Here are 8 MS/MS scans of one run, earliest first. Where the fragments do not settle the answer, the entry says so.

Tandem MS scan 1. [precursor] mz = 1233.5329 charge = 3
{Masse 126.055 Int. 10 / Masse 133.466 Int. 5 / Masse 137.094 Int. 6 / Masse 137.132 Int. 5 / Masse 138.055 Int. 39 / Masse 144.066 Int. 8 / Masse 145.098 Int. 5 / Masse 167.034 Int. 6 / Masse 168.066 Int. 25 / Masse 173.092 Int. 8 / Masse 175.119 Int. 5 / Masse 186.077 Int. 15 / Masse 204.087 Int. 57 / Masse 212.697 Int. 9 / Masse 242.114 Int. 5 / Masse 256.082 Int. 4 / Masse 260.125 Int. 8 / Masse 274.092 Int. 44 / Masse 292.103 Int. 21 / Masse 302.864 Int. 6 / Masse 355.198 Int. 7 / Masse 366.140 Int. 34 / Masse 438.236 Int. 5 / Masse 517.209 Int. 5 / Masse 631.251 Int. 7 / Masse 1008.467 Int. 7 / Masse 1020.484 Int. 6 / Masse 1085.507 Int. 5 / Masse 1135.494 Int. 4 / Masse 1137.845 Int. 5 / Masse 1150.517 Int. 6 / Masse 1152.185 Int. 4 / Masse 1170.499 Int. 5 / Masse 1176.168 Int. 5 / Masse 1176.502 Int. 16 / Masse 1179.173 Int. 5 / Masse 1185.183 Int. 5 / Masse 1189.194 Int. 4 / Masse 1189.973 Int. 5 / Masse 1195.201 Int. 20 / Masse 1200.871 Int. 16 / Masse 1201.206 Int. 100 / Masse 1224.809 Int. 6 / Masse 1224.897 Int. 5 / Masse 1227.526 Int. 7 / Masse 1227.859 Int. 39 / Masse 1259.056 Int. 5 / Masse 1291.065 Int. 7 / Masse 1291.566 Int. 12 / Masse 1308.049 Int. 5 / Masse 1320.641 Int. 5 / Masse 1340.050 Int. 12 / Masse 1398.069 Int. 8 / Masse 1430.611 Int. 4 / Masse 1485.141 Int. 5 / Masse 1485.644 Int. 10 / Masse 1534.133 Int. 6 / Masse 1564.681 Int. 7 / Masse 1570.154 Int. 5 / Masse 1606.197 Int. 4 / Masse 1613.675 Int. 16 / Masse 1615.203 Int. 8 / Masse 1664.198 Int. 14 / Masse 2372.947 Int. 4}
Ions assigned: 517.209 = y4, 631.251 = y5, 1085.507 = y10, 1189.973 = y21^2, 1340.050 = y24^2, 1534.133 = y28^2, 1176.168 = y33^3, 173.092 = b2, 260.125 = b3, 1020.484 = b11, 1320.641 = b14, 1485.141 = b29^2, 1291.065 = y24-H3PO4^2, 242.114 = b3-H2O, 355.198 = b4-H2O, 1150.517 = b23-H3PO4^2, 145.098 = a2, 1200.871 = precursor-H3PO4^3, 1227.526 = precursor-H2O^3, 1227.859 = precursor-NH3^3, 1176.502 = y33^3+i, 1291.566 = y24-H3PO4^2+i, 1485.644 = b29^2+i
Peptide call: TASLTSASSVDGSRPQAC(cam)THSES(ph)SEGLGQVNHTME (45%) or TASLTSASSVDGSRPQAC(cam)THS(ph)ESSEGLGQVNHTME (25%) or TASLTSASSVDGSRPQAC(cam)T(ph)HSESSEGLGQVNHTME (10%) or TASLTSASSVDGSRPQAC(cam)THSESS(ph)EGLGQVNHTME (10%)

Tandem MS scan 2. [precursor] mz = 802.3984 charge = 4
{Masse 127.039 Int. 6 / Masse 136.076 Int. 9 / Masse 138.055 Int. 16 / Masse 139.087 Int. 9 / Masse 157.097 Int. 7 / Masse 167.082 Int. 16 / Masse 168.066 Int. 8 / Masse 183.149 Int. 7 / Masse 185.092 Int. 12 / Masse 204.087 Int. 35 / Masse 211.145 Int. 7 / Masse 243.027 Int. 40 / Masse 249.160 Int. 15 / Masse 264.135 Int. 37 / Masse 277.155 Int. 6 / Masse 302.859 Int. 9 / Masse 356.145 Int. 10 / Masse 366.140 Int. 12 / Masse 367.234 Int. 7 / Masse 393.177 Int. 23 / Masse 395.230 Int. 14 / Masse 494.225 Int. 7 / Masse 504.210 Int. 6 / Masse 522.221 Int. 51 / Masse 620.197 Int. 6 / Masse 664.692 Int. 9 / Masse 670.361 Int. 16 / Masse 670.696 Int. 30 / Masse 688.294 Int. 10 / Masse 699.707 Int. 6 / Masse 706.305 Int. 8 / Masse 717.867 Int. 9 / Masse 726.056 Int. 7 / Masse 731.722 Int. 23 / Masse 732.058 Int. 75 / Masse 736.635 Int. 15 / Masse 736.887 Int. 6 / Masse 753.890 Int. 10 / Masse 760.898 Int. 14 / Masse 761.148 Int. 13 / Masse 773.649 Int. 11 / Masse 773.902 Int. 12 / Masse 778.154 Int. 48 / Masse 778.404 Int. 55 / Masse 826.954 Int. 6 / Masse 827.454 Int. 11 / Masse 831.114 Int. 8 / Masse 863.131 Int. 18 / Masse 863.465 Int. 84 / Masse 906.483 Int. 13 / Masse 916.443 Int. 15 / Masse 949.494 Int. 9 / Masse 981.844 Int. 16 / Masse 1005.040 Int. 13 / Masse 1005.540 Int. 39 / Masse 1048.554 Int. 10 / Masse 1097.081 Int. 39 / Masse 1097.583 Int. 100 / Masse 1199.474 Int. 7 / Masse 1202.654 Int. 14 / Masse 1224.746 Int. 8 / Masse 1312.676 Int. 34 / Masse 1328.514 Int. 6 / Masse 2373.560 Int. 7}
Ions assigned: 826.954 = y16^2, 1005.040 = y20^2, 670.361 = y20^3, 1048.554 = y21^2, 1097.081 = y22^2, 731.722 = y22^3, 863.131 = y26^3, 620.197 = b5, 167.082 = b2-H3PO4, 264.135 = b3-H3PO4, 393.177 = b4-H3PO4, 522.221 = b5-H3PO4, 706.305 = b7-H3PO4, 916.443 = b9-H3PO4, 356.145 = internal-PEE, 395.230 = internal-PSPL, 670.696 = y20^3+i, 827.454 = y16^2+i, 1097.583 = y22^2+i
Peptide call: S(ph)PPEEPSPLPSPTASPNHTLAPASPAPARPR (85%)
Precursor error: +2.7 ppm
Share of listed intensity explained: 37%
Residues whose order the peaks leave open: S1-E5, P6-L9, P12-S15, P16-R31

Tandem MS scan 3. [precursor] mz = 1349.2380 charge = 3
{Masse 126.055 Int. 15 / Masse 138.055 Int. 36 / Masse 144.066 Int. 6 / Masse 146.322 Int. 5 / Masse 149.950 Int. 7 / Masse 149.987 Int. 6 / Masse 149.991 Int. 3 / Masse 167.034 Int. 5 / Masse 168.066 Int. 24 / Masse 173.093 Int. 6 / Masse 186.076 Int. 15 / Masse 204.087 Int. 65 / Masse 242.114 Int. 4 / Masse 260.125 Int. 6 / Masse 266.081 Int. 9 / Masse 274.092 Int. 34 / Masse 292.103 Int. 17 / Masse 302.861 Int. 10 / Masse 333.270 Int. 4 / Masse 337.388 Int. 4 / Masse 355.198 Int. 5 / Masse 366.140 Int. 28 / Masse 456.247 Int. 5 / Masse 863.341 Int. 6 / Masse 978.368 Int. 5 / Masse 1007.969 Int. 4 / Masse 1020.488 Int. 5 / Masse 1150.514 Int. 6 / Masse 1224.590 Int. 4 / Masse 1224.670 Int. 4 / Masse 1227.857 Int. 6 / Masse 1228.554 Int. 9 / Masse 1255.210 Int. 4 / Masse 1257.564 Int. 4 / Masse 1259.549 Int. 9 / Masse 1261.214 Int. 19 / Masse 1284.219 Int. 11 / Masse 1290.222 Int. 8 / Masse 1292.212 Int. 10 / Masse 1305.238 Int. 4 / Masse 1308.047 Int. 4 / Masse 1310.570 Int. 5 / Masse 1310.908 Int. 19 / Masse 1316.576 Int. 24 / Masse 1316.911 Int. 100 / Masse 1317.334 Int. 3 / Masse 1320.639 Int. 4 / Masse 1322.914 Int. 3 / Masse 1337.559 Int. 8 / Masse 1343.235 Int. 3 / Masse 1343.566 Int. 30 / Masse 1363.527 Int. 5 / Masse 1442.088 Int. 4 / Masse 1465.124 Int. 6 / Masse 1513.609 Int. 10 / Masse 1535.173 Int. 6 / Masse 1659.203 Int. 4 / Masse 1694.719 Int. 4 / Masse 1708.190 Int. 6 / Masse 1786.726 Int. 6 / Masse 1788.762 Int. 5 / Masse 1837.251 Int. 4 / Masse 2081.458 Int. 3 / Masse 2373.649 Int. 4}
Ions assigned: 266.081 = y2, 863.341 = y7, 978.368 = y8, 1363.527 = y24^2, 1513.609 = y27^2, 1786.726 = y33^2, 1837.251 = y34^2, 173.093 = b2, 260.125 = b3, 1020.488 = b11, 1320.639 = b14, 1007.969 = b20^2, 242.114 = b3-H2O, 355.198 = b4-H2O, 456.247 = b5-H2O, 1150.514 = b23-H3PO4^2, 1316.576 = precursor-H3PO4^3, 1343.235 = precursor-H2O^3, 1343.566 = precursor-NH3^3, 1316.911 = precursor-H3PO4^3+i
Peptide call: TASLTSASSVDGSRPQAC(cam)THS(ph)ESSEGLGQVN(deam)HTMEVSC(cam) (90%)
Precursor error: +3.7 ppm
Share of listed intensity explained: 35%
Residues whose order the peaks leave open: T1-A2, S6-D11, G12-R14, P15-H20, S21-V30, H32-V36, S37-C38

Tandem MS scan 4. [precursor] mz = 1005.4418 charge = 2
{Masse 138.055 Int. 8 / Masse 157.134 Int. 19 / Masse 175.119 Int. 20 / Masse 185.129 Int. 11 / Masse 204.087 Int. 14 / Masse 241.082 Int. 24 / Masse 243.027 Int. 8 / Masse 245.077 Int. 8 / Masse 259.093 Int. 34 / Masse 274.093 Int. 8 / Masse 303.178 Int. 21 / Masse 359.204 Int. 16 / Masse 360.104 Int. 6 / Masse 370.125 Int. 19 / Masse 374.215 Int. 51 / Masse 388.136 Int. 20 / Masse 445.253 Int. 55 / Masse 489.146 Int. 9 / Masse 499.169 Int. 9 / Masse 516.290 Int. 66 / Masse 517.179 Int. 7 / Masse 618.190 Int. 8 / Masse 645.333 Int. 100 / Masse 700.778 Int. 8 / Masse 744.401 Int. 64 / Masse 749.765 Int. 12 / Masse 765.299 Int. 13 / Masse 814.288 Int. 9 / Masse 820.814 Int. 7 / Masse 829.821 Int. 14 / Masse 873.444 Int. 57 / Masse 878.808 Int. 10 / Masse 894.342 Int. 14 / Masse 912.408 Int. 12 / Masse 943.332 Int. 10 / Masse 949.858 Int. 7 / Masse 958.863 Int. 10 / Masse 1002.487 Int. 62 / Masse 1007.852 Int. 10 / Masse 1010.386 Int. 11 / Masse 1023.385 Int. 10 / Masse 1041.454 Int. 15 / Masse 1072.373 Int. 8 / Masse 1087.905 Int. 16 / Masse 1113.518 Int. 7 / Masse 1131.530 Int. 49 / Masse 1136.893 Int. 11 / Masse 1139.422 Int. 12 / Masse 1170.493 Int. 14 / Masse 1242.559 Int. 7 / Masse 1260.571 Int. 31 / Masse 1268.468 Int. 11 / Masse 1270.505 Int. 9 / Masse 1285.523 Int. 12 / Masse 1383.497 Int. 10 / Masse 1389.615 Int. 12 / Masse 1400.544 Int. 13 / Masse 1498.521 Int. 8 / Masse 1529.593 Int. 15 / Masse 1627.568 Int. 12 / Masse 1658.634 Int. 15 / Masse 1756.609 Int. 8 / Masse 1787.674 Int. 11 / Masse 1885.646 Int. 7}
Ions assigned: none
Peptide call: none found

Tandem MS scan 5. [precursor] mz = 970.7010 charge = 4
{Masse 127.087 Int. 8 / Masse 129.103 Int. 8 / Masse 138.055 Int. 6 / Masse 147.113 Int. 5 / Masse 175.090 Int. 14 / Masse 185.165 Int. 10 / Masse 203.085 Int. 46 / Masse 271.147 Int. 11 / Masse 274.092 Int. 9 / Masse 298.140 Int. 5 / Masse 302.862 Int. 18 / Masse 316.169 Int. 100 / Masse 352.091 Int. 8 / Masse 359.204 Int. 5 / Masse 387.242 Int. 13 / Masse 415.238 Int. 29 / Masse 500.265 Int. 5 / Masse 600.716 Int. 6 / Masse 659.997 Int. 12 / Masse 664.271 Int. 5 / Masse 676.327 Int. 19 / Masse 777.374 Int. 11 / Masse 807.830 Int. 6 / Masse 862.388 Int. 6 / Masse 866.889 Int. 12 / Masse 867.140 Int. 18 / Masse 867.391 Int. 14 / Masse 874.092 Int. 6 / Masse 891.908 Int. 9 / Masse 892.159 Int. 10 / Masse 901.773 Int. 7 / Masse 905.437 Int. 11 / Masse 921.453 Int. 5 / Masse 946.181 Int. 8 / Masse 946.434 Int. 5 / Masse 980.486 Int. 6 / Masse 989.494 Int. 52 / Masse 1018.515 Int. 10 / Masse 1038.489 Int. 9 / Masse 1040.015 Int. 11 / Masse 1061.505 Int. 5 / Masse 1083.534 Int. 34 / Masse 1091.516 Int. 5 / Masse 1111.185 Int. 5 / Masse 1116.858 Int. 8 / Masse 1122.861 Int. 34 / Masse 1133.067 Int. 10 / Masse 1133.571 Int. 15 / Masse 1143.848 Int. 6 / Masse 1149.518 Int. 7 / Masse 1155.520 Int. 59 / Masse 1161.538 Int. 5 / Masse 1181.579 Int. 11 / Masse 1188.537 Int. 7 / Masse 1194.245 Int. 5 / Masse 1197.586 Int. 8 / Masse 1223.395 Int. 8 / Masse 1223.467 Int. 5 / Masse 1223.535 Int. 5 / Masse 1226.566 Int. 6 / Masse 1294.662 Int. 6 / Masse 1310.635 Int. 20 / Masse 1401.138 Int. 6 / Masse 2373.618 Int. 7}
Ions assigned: 676.327 = y6, 777.374 = y7, 905.437 = y8, 1018.515 = y9, 1181.579 = y10, 1294.662 = y11, 989.494 = y17^2, 659.997 = y17^3, 1040.015 = y18^2, 1083.534 = y19^2, 1133.067 = y20^2, 1197.586 = y21^2, 1310.635 = y23^2, 874.092 = y23^3, 1401.138 = y24^2, 1038.489 = y27^3, 1155.520 = y30^3, 1188.537 = y31^3, 203.085 = b2, 316.169 = b3, 415.238 = b4, 807.830 = b14^2, 980.486 = y17-H2O^2, 1161.538 = b11-H3PO4, 175.090 = a2, 387.242 = a4, 298.140 = internal-PAE, 352.091 = internal-PSS(ph), 664.271 = internal-PSS(ph)PSK, 1133.571 = y20^2+i
Peptide call: AMIVPSS(ph)PSKT(ph)PEEVSTPAEEEKLYLQTPTSSER isolated at M+1 (45%) or AMIVPSS(ph)PS(ph)KTPEEVSTPAEEEKLYLQTPTSSER isolated at M+1 (15%) or AMIVPS(ph)S(ph)PSKTPEEVSTPAEEEKLYLQTPTSSER isolated at M+1 (15%) or AMIVPS(ph)SPSKT(ph)PEEVSTPAEEEKLYLQTPTSSER isolated at M+1 (10%)

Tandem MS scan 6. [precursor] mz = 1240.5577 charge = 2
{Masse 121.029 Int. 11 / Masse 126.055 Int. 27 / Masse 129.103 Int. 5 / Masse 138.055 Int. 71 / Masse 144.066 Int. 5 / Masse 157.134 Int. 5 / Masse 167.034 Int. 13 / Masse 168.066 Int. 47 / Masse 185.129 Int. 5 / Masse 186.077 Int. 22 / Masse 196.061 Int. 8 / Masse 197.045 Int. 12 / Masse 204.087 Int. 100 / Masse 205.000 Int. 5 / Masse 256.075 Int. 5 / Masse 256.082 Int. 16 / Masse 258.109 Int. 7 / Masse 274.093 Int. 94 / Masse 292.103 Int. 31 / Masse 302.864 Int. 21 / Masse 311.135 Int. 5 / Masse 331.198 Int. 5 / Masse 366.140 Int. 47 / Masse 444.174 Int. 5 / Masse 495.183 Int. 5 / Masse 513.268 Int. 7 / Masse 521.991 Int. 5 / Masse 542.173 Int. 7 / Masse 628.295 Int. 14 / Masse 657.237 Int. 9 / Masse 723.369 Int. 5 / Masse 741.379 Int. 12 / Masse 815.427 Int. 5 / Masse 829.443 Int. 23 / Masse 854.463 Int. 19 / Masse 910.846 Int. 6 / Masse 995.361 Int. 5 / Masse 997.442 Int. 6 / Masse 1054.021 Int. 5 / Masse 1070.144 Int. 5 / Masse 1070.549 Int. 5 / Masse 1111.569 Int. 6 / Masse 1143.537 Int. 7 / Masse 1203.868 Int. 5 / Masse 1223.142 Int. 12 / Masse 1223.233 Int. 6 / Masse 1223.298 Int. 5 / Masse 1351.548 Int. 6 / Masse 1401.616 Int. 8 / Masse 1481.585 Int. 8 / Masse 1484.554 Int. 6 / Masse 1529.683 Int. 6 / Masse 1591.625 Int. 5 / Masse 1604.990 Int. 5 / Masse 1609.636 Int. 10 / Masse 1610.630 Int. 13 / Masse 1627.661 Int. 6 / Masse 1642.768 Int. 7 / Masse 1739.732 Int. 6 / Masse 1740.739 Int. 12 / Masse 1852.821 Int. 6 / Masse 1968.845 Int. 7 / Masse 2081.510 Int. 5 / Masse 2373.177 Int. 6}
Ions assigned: 829.443 = y7, 1739.732 = y14, 1852.821 = y15, 185.129 = b2, 513.268 = b5, 628.295 = b6, 741.379 = b7, 854.463 = b8, 1111.569 = b10, 1351.548 = y11-H2O, 1609.636 = y13-NH3, 723.369 = b7-H2O, 157.134 = a2, 1610.630 = y13-NH3+i
Peptide call: AIEQADLLQEEDES(ph)PRSVLEE (90%)
Precursor error: +0.2 ppm
Share of listed intensity explained: 16%
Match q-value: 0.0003
Residues whose order the peaks leave open: A1-I2, E3-A5, Q9-E10, E11-S14, P15-E21

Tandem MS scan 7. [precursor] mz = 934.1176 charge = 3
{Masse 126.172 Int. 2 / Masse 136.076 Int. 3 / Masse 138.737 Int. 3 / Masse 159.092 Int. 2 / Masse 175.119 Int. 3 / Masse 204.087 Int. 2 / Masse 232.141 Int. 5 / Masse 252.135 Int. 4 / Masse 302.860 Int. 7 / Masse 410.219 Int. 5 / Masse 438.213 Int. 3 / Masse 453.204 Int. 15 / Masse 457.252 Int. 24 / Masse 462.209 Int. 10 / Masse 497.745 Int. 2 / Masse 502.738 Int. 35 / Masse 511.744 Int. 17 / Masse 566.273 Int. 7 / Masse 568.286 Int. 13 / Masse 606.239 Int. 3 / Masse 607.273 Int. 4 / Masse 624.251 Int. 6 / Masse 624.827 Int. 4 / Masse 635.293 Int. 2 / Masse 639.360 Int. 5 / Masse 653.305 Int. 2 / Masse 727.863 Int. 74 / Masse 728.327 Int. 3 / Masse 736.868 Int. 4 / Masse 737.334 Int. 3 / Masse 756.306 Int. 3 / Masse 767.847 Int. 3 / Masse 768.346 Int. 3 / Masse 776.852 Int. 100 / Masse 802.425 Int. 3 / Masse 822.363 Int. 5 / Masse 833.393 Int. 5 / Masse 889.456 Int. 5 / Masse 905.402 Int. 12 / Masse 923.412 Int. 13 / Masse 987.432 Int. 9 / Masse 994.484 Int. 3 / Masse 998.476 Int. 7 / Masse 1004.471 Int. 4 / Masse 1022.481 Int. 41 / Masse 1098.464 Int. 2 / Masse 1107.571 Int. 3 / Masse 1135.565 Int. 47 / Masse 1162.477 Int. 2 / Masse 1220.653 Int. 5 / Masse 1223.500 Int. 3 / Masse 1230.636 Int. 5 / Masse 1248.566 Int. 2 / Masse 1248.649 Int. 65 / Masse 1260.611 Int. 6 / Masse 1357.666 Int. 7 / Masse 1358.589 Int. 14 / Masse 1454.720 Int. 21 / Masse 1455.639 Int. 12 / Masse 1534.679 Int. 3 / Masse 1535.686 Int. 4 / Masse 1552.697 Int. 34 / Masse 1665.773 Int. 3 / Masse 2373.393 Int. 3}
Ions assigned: none
Peptide call: no reliable match

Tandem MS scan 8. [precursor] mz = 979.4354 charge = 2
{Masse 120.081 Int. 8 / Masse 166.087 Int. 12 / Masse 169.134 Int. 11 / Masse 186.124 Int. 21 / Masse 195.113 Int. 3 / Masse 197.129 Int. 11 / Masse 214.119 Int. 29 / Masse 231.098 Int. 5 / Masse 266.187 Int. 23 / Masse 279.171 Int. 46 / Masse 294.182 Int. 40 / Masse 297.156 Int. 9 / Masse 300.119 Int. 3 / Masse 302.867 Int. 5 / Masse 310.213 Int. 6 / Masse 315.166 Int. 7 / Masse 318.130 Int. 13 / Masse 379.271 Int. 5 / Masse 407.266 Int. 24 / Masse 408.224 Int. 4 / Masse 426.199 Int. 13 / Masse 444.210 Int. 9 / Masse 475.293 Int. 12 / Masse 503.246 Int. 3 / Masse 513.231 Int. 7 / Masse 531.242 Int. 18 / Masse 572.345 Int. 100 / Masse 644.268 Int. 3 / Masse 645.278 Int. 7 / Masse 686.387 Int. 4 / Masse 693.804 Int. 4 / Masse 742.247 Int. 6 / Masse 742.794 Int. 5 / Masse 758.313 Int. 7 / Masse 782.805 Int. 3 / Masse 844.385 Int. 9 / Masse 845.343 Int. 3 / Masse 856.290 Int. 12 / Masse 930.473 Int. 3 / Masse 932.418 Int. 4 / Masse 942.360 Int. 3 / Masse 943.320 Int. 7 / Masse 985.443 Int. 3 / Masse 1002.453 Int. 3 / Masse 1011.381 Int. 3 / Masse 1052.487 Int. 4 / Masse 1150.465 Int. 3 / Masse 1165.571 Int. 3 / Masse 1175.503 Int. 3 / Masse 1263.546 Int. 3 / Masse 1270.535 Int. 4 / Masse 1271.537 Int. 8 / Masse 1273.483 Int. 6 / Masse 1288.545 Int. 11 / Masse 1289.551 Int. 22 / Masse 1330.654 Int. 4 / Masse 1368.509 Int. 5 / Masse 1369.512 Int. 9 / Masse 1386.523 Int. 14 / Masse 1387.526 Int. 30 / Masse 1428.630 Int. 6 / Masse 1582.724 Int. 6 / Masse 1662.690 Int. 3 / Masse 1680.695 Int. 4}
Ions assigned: 166.087 = y1, 279.171 = y2, 475.293 = y4, 572.345 = y5, 686.387 = y6, 214.119 = b2, 315.166 = b3, 444.210 = b4, 531.242 = b5, 942.360 = b8, 1386.523 = b13, 297.156 = b3-H2O, 426.199 = b4-H2O, 513.231 = b5-H2O, 844.385 = b8-H3PO4, 1011.381 = b9-H2O, 1002.453 = b10-H3PO4, 1288.545 = b13-H3PO4, 1368.509 = b13-H2O, 186.124 = a2, 503.246 = a5, 169.134 = internal-PV-CO, 195.113 = internal-PP, 197.129 = internal-PV, 231.098 = internal-TE, 294.182 = internal-PPV, 300.119 = internal-TES-H2O, 310.213 = internal-PVL, 318.130 = internal-TES, 407.266 = internal-PPVL, 408.224 = internal-NPPV, 120.081 = imm. F
Peptide call: NVTESPS(ph)FSAGDNPPVLF (90%)
Precursor error: +2.9 ppm
Share of listed intensity explained: 68%
Residues whose order the peaks leave open: N1-V2, P6-F8, S9-D12, P15-V16

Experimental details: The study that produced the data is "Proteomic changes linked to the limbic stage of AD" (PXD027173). organism=Homo sapiens. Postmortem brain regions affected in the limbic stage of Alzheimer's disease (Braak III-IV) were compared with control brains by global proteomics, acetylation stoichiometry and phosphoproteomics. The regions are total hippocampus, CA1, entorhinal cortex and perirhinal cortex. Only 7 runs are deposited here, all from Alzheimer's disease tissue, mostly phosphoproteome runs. Conditions of this sample: material: brain tissue, entorhinal cortex; clinical group: Alzheimer's disease (Braak stage III-IV); extract: Fe(III)-IMAC phosphopeptide enrichment. Proteins were digested with trypsin. Measured on Q Exactive HF (HCD).